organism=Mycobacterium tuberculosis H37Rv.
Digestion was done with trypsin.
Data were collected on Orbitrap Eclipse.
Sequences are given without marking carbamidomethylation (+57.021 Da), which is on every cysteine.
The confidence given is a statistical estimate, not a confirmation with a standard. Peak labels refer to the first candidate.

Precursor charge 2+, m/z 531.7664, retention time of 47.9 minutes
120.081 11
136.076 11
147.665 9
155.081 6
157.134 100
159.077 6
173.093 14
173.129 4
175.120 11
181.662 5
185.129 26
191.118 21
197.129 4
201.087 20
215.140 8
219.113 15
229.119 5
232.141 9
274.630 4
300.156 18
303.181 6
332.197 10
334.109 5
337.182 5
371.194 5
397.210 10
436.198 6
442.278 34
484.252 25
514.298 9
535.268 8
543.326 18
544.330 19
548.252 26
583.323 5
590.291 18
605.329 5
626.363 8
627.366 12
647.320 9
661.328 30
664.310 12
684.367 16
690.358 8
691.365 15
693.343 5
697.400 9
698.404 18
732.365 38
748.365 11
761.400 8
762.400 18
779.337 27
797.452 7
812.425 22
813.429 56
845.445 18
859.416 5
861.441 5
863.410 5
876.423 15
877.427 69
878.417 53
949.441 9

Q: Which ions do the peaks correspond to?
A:
ion	m/z
a2	157.134
y1	175.120
b2	185.129
y3	436.198
y4	535.268
y5	664.310
y6	779.337
y8	949.441

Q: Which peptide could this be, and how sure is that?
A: LAVDEVCTR (near certain, 99%)
Probable co-eluting peptide: AIDAM(ox)TPIGR/2 at m/z 530.78, with y2 232.141, b3 300.156, b4 371.194, y4 442.278, y5 543.326, y6 690.358, y7 761.400, y8 876.423